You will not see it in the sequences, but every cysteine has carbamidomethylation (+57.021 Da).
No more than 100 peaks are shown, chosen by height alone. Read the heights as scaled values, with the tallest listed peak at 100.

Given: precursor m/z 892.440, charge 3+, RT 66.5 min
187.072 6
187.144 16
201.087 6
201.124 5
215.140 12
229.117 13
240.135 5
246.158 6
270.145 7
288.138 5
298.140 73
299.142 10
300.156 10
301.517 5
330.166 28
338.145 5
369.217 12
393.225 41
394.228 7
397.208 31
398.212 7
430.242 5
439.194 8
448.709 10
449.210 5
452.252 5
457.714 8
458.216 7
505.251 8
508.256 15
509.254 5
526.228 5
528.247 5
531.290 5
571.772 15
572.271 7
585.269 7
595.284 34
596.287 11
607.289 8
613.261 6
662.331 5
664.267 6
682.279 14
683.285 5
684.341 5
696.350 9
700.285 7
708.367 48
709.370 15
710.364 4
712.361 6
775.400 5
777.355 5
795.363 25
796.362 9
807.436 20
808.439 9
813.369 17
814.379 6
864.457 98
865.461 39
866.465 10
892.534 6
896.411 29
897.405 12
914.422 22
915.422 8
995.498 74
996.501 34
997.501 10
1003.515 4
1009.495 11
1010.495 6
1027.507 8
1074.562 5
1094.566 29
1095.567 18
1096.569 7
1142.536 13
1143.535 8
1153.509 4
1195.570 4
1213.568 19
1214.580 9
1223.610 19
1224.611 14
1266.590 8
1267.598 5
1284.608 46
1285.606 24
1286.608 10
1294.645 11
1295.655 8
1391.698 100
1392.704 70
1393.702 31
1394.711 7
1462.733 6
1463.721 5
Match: AEHTSSSITIDAAPAEVMGVISDFAR - 99%
Modifications: none | Matched intensity: 93% | Cleavages seen: 23 of 25 | Order taken from the database: A1-E2, A25-R26
Peak labels: y13 = 1391.70, y8 = 864.46, y9 = 995.50, PAE internal = 298.14, y13 iso1 = 1392.70, y6 = 708.37, b13 = 1284.61, y3 = 393.23, y8 iso1 = 865.46, y9 iso1 = 996.50, y5 = 595.28, y13 iso2 = 1393.70, PAEV internal = 397.21, b9-H2O = 896.41, y10 = 1094.57, TID internal = 330.17, b8-H2O = 795.36, b13 iso1 = 1285.61, b9 = 914.42, y7 = 807.44, b12 = 1213.57, y11 = 1223.61, y10 iso1 = 1095.57, b8 = 813.37, IT-CO internal = 187.14, y4 = 508.26, y6 iso1 = 709.37, b11²⁺ = 571.77, b7-H2O = 682.28, y11 iso1 = 1224.61, ID internal = 229.12, b11 = 1142.54, IT internal = 215.14, y12 = 1294.65, b10-H2O = 1009.50, y5 iso1 = 596.29, y9 iso2 = 997.50, y8 iso2 = 866.47, b13 iso2 = 1286.61, b9-H2O²⁺ = 448.71, PAE internal iso1 = 299.14, IDA internal = 300.16, y13²⁺ = 696.35, b12 iso1 = 1214.58, b8-H2O iso1 = 796.36, y7 iso1 = 808.44, b11 iso1 = 1143.54, b13-H2O = 1266.59, y12 iso1 = 1295.66, b9²⁺ = 457.71, b10 = 1027.51, b9 iso1 = 915.42, b4 = 439.19, b12²⁺ = 607.29, b10-H2O²⁺ = 505.25, y13 iso3 = 1394.71, b11²⁺ iso1 = 572.27, PAEV internal iso1 = 398.21, b7 = 700.29, y3 iso1 = 394.23, PAEVMG internal = 585.27, b9²⁺ iso1 = 458.22, y10 iso2 = 1096.57, b6 = 613.26, y14 = 1462.73, DA internal = 187.07, y2 = 246.16, b8 iso1 = 814.38, b2 = 201.09, b10-H2O iso1 = 1010.50, b3 = 338.15, b5 = 526.23, VMG internal = 288.14, b13-H2O iso1 = 1267.60, AAP internal = 240.14, PAEVM internal = 528.25, b9-H2O²⁺ iso1 = 449.21, SI internal = 201.12, b7-H2O iso1 = 683.29, b12-H2O = 1195.57

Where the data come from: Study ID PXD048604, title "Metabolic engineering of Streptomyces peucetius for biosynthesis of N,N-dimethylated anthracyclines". The sample analysed here came from Streptomyces peucetius subsp. caesius. Protease: trypsin. Instrument and fragmentation method: Q Exactive HF, HCD.